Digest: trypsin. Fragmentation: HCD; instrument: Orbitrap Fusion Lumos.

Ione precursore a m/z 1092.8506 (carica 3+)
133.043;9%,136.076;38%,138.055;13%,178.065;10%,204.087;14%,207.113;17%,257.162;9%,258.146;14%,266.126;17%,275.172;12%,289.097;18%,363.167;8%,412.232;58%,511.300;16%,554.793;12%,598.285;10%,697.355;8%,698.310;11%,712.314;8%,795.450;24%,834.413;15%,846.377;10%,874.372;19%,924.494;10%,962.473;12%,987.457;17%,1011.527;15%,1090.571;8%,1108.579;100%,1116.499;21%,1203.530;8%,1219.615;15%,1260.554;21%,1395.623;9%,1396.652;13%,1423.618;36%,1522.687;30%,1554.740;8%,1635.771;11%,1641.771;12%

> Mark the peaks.
y2 +QK = 275.172, y3 +H = 412.232, y4 +V = 511.300, y7 +GNL = 795.450, y8 +E = 924.494, y9 +S = 1011.527, y10 +P = 1108.579, y10(2+) = 554.793, y14 = 1554.740, y15 +S = 1641.771, b3 +AYQ = 363.167, b8 = 874.372, b9 +L = 987.457, b10 +E = 1116.499, b11 +S = 1203.530, b12 +G = 1260.554, b13 +Y = 1423.618, b13(2+) = 712.314, b14 +V = 1522.687, b15 +I = 1635.771, y2-18 = 257.162, y2-17 = 258.146, y10-18 = 1090.571, y11-17 = 1219.615, a2 = 207.113, a8 = 846.377, a13 = 1395.623, HQ internal = 266.126, C(+57.02)Q internal = 289.097, PSEGNL internal = 598.285, immonium C(cam) = 133.043, immonium Y = 136.076

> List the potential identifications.
AYQETSGHLESGYVISGTC(+57.02)QPSEGNLVHQK
How sure: near certain

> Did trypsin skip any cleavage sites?
No missed cleavages.

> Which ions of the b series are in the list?
b3, b8, b9, b10, b11, b12, b13, b14 and b15.

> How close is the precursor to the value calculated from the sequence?
Theory gives m/z 1092.8457; the error is then +4.5 ppm.

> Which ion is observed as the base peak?
m/z 1108.579, ion y10, the last 10 residues (PSEGNLVHQK), charge 1+.